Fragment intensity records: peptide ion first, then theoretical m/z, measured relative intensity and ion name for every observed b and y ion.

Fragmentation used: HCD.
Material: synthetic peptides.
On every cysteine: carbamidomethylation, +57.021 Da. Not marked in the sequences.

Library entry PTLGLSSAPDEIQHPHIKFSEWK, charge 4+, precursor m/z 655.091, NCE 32
147.1128	23	y1
199.1077	22	b2
312.1918	5	b3
333.1921	45	y2
369.2133	33	b4
462.2347	8	y3
482.2973	22	b5
517.2806	4	y12 3+
549.2667	10	y4
560.9495	4	b16 3+
569.3293	14	b6
586.3166	29	y9 2+
630.9881	100	y15 3+
654.6671	7	y16 3+
654.8460	60	y10 2+
656.3614	23	b7
696.3351	13	y5
718.8753	13	y11 2+
719.3760	13	b20 3+
762.3902	5	b21 3+
772.3912	6	b15 2+
775.4174	20	y12 2+
824.4166	18	b22 3+
824.4301	18	y6
839.9387	32	y13 2+
840.9207	14	b16 2+
897.4521	37	y14 2+
897.4626	37	b17 2+
945.9785	83	y15 2+
981.4971	11	y16 2+
1025.0131	7	y17 2+
1068.5208	15	b11
1068.5291	15	y18 2+
1074.5731	8	y8
1171.6259	28	y9
1309.6635	5	b13

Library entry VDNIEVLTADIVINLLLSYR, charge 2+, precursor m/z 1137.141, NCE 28
175.1190	13	y1
329.1456	35	b3
338.1823	10	y2
425.2143	45	y3
442.2296	27	b4
538.2984	47	y4
571.2722	63	b5
651.3824	35	y5
670.3406	37	b6
783.4247	32	b7
878.5094	48	y7
991.5935	57	y8
1070.5364	14	b10
1090.6619	82	y9
1203.7460	36	y10
1318.7729	91	y11
1389.8101	88	y12
1490.8577	100	y13
1603.9418	52	y14
1703.0101	12	y15
1832.0527	12	y16

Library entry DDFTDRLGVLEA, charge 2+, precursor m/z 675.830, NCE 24
219.0975	33	y2
231.0612	11	b2
332.1816	44	y3
378.1296	13	b3
431.2500	3	y4
460.7090	4	b8 2+
479.1772	8	b4
488.2715	5	y5
510.2433	32	b9 2+
560.8035	10	y10 2+
566.7853	52	b10 2+
601.3555	4	y6
631.3066	77	b11 2+
750.3053	13	b6
757.4567	5	y7
863.3893	20	b7
872.4836	13	y8
920.4108	19	b8
973.5313	19	y9
1019.4792	100	b9
1120.5997	5	y10
1132.5634	80	b10

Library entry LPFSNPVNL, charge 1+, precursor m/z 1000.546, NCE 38
132.1019	4	y1
211.1441	100	b2
246.1448	73	y2
345.2133	11	y3
358.2125	40	b3
442.2660	58	y4
445.2445	38	b4
556.3090	2	y5
559.2875	53	b5
656.3402	13	b6
755.4086	4	b7
869.4516	2	b8
887.4622	2	y8

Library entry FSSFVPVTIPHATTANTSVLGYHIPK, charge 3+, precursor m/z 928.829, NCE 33
147.1128	21	y1
235.1077	100	b2
244.1656	81	y2
322.1397	84	b3
357.2496	13	y3
469.2082	32	b4
494.3085	15	y4
568.2766	20	b5
714.3933	27	y6
827.4774	15	y7
855.4521	24	y16 2+
903.9785	81	y17 2+
929.9703	36	b18 2+
1013.5778	12	y9
1109.1050	44	y21 2+
1114.6255	12	y10
1228.6685	11	y11
1299.7056	19	y12
1501.8009	21	y14
1572.8380	13	y15
1806.9497	28	y17

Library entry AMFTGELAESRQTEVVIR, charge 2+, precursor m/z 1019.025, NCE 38
175.1190	100	y1
203.0849	42	b2
288.2030	13	y2
350.1533	18	b3
387.2714	15	y3
451.2010	7	b4
486.3398	28	y4
544.3146	43	y9 2+
615.3824	5	y5
637.2650	7	b6
700.8964	38	y12 2+
716.4301	7	y6
776.3590	7	b14 2+
793.9285	4	y14 2+
844.4887	24	y7
917.9865	11	y16 2+
1193.5619	5	b11
1551.7108	13	b14

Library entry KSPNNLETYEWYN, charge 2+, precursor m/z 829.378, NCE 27
133.0608	29	y1
216.1343	7	b2
296.1241	100	y2
427.2299	3	b4
482.2034	23	y3
524.2589	4	b9 2+
541.2729	5	b5
588.7802	16	b10 2+
611.2460	4	y4
654.3569	16	b6
681.8199	27	b11 2+
763.3515	19	b12 2+
774.3093	3	y5
783.3995	18	b7
884.4472	15	b8
1047.5105	22	b9
1176.5531	87	b10
1362.6324	45	b11
1525.6958	3	b12